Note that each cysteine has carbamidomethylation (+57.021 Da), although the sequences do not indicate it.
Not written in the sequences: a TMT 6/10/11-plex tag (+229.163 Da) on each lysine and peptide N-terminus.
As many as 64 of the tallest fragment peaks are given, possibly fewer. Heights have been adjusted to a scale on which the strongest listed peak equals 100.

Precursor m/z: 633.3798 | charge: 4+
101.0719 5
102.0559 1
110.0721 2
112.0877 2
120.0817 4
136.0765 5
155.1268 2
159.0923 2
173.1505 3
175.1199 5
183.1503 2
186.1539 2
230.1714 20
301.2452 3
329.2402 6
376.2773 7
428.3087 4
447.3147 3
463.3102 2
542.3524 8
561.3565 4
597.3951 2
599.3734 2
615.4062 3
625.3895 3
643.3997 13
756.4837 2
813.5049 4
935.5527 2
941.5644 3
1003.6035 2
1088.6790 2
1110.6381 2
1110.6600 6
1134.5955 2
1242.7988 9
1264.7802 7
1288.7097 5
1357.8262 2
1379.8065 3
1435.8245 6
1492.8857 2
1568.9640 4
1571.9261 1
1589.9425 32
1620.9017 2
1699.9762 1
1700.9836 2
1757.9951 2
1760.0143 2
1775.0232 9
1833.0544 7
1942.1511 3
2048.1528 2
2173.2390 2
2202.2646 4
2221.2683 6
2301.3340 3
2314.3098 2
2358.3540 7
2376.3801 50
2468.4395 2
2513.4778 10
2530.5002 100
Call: VVNTLGQPIDGKGPINAK, carrying a sodium ion in place of a proton (+21.982 Da) at an undetermined site
Estimated probability: 90%
From protein: ATP synthase subunit alpha (atpA, Q0K5M5)
Location: 107-124
Organism: Cupriavidus necator
Identified fragments:
  101.0719 Q immonium
  230.1714 tag ion
  301.2452 a1
  329.2402 b1
  376.2773 y1
  428.3087 b2
  447.3147 y2
  542.3524 b3
  561.3565 y3
  615.4062 a4
  625.3895 b4-H2O
  643.3997 b4
  756.4837 b5
  813.5049 b6
  935.5527 y14-H2O(2+)
  941.5644 b7
  1242.7988 y8
  1288.7097 b10
  1379.8065 y9
  1492.8857 y10
  1571.9261 y11-H2O
  1589.9425 y11
  1700.9836 y12-NH3
  1757.9951 y13-NH3
  1760.0143 b13
  1775.0232 y13
  2202.2646 y17
  2530.5002 p

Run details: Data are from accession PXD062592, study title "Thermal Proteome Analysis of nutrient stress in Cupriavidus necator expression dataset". This sample is of Cupriavidus necator H16 origin. Sample conditions: strain: H16; material: cells. The peptides result from digestion with trypsin. Instrument | Q Exactive. Multiply charged fragments may be listed at their singly charged m/z, since the data were charge-deconvoluted.